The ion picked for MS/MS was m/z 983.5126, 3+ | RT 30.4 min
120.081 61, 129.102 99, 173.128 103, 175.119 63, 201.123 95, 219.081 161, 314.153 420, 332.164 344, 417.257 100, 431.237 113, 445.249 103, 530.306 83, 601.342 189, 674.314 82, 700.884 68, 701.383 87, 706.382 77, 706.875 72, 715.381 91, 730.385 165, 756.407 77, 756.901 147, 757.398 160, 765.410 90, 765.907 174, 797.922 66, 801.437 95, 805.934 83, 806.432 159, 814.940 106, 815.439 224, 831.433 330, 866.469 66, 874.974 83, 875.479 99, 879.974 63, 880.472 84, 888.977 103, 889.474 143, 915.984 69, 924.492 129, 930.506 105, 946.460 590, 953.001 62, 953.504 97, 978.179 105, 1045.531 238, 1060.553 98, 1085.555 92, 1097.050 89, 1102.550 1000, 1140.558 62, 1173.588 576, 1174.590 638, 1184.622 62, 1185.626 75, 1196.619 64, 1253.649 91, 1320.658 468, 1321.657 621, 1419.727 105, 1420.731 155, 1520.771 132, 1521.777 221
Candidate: MSLLNDKKPSNTVTVFAGVDTEAVNAAR
Confidence in the match: 99%
Modifications: none | Molecular formula: C126H210N36O43S | Bond coverage: 18 of 27 | Observed mass: 2947.516 Da
Ions assigned: y1 +R (175.119), y4 +NAA (431.237), y5 +V (530.306), y6 +A (601.342), y7 +E (730.385), y8 +T (831.433), y9 +D (946.460), y10 +V (1045.531), y11 +G (1102.550), y12 +A (1173.588), y13 +F (1320.658), y14 +V (1419.727), y15 +T (1520.771), b2 +MS (219.081), b3 +L (332.164), b4 +L (445.249), b6 +ND (674.314), b8 +KK (930.506), b14^2 (765.410), b15^2 +V (814.940), b22^2 (1174.590), b3-H2O (314.153), b15-H2O^2 (805.934), b15-NH3^2 (806.432), a4 (417.257), int SL-CO (173.128), int SL (201.123), Imm-F (120.081), y13 M+1 (1321.657), y14 M+1 (1420.731), y15 M+1 (1521.777)

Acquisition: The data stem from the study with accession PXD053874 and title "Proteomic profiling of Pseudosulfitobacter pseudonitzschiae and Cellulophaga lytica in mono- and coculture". Species in the dataset: Cellulophaga lytica and Pseudosulfitobacter pseudonitzschiae. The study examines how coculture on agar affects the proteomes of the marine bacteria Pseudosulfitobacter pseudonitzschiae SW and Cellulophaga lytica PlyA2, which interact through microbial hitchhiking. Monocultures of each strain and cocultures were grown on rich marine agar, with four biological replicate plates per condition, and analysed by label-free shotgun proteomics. Proteolysis: trypsin. MS2 spectra: HCD, acquired on Orbitrap Exploris 480.